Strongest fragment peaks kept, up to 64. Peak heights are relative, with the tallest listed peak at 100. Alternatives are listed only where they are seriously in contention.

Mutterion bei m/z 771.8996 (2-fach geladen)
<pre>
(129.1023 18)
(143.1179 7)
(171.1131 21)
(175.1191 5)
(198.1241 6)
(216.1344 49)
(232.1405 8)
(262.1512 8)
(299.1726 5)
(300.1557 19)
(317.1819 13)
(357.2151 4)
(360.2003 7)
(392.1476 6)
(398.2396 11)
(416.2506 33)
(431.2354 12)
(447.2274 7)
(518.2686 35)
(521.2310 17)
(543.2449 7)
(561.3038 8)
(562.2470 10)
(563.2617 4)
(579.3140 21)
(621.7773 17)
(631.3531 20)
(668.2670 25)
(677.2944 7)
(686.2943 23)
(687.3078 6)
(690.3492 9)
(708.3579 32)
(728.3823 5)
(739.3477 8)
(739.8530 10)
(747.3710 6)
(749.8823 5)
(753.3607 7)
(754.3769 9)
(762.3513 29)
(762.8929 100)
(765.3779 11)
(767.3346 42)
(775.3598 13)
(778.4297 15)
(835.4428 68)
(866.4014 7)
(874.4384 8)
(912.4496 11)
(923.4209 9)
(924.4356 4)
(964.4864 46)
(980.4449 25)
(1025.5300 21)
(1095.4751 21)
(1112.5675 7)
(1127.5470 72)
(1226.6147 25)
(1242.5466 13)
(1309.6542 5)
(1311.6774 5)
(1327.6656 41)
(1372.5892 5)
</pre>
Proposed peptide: SKTVYEGFISAQGR
P(correct): 99%
Other possibilities: none
Modifications: none | Formula: C68H107N19O22 | Monoisotopic mass: 1541.7838 Da | Mass error: +0.5 ppm | Observed mass: 1541.785 Da | Order not fixed by the main ion series: none
Fragment annotation: y1 = 175.1191, y2 = 232.1405, y3 = 360.2003, y4 = 431.2354, y5 = 518.2686, y6 = 631.3531, y8 = 835.4428, y9 = 964.4864, y10 = 1127.5470, y11 = 1226.6147, y12 = 1327.6656, y13 2+ = 728.3823, b2 = 216.1344, b3 = 317.1819, b4 = 416.2506, b5 = 579.3140, b6 = 708.3579, b7 = 765.3779, b8 = 912.4496, b9 = 1025.5300, b10 = 1112.5675, y12-H2O = 1309.6542, b2-H2O = 198.1241, b3-H2O = 299.1726, b3-NH3 = 300.1557, b4-H2O = 398.2396, b5-H2O = 561.3038, b6-H2O = 690.3492, b7-H2O = 747.3710, p-H2O 2+ = 762.8929, int(EGFI) = 447.2274

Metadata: Sample conditions: run type: standard. Spectra were acquired by HCD fragmentation. The peptides are synthetic standards.